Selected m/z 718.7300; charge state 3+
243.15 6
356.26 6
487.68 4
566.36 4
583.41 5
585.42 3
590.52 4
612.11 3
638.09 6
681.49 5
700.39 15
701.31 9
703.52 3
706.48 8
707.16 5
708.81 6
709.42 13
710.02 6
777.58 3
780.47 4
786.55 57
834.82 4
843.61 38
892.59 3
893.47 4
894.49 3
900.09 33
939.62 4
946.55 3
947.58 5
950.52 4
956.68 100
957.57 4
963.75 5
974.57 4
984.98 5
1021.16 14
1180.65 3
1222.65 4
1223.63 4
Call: IELLNPLGDKSPIQNFLDK 0.90
PTMs: none
Chemical formula: C98H160N24O30
Cleavages seen: 6 of 18
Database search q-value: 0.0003
Residues the ladder does not order: P6-S11, P12-K19
Identified fragments:
y8	974.57
y14 2+	786.55
y15 2+	843.61
y16 2+	900.09
y17 2+	956.68
y18 2+	1021.16
b2	243.15
b3	356.26
b5	583.41
b11	1180.65
y14-H2O 2+	777.58
b5-NH3	566.36

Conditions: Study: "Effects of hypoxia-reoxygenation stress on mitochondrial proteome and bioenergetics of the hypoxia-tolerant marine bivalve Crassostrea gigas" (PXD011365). The biological material was derived from Magallana gigas. Protein cleavage by trypsin. Low-resolution MS/MS; allow 0.5 m/z on fragment masses.